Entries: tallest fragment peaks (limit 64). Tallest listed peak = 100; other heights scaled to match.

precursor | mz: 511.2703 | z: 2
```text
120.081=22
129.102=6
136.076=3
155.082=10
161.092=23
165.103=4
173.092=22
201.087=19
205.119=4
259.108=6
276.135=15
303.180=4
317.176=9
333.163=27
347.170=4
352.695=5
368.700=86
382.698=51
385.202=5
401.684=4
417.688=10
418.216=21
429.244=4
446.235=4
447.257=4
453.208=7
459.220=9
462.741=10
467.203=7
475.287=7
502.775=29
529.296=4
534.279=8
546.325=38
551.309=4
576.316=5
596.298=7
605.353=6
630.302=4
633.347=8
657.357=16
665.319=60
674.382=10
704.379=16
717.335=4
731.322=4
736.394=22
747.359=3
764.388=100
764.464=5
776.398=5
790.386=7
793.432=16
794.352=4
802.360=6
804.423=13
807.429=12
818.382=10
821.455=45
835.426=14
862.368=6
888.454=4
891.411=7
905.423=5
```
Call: AEFQAKTQV
Match probability: 0.99
Modified residues: none | Formula: C45H72N12O15 | Monoisotopic mass: 1020.5240 Da | Cleavages seen: 5 of 8 | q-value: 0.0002 | Source protein: Beta-hexosaminidase subunit beta (HEXB, P07686) | Residues: 116-124 | Taxon: Homo sapiens | Precursor neutral mass: 1020.526 Da
Interpreted peaks: y(4) at 475.287; y(5) at 546.325; y(6) at 674.382; y(7) at 821.455; b(2) at 201.087; b(7) at 776.398; y(5)-NH3 at 529.296; y(6)-NH3 at 657.357; y(7)-NH3 at 804.423; a(2) at 173.092; internal FQA at 347.170; internal QAKT at 429.244; Imm-F at 120.081

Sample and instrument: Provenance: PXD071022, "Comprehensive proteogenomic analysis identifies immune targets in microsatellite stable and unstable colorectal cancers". Origin (species): Homo sapiens. Conditions of this sample: material: primary tumor tissue (large intestine); clinical group: mucinous adenocarcinoma; extract: HLA class I peptides (W6/32 immunoprecipitation). These peptides were analyzed without prior protease digestion. MS instrument: Orbitrap Ascend.